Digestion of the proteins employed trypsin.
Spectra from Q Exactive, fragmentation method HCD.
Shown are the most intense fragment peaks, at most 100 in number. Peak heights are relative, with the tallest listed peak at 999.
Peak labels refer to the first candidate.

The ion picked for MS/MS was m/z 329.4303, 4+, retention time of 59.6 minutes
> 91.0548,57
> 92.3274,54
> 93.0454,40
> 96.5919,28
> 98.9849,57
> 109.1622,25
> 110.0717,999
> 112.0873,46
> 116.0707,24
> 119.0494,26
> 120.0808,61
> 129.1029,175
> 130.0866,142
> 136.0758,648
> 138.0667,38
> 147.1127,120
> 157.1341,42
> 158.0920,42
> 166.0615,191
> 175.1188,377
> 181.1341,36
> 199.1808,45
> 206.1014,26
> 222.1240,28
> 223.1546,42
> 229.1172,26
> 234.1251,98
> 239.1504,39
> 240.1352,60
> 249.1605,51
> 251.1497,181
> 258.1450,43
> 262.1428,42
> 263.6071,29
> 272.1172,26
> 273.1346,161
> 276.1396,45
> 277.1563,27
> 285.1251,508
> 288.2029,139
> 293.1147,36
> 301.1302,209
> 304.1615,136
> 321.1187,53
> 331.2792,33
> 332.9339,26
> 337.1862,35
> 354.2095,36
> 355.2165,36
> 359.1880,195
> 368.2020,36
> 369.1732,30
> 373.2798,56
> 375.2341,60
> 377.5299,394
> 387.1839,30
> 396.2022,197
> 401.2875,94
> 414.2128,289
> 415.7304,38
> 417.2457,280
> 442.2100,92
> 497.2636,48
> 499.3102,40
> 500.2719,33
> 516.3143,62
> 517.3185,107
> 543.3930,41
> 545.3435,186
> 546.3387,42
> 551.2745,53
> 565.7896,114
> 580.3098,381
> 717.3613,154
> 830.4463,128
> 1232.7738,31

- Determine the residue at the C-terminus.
  R, that is, arginine.

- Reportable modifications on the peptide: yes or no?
  No, there is none to report.

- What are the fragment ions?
  110.0717 is imm. H, 112.0873 is imm. R-NH3, 136.0758 is imm. Y, 157.1341 is a2+, 158.0920 is y1-NH3+, 175.1188 is y1+, 223.1546 is int IH-CO, 234.1251 is b4-H2O++, 249.1605 is int YL-CO, 251.1497 is int IH, 273.1346 is int HY-CO, 277.1563 is int YL, 301.1302 is int HY, 304.1615 is y2+, 359.1880 is y5++, 368.2020 is b6++, 377.5299 is y8+++, 414.2128 is int IHY, 415.7304 is y6++, 417.2457 is y3+, 497.2636 is y7++, 551.2745 is int HYLH, 565.7896 is y8++, 580.3098 is y4+, 717.3613 is y5+, 830.4463 is y6+

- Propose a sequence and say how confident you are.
  1. AIHYLHYIER, 99%

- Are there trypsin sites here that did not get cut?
  The peptide contains none.

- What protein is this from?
  Small ribosomal subunit protein uS5m (Mrps5, Q99N87), residues 277 to 286.

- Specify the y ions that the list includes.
  y1, y2, y3, y4, y5, y6, y7 and y8.

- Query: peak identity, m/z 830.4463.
  Ion y6+ is the peak at m/z 830.4463: the last 6 residues (LHYIER), charge 1+.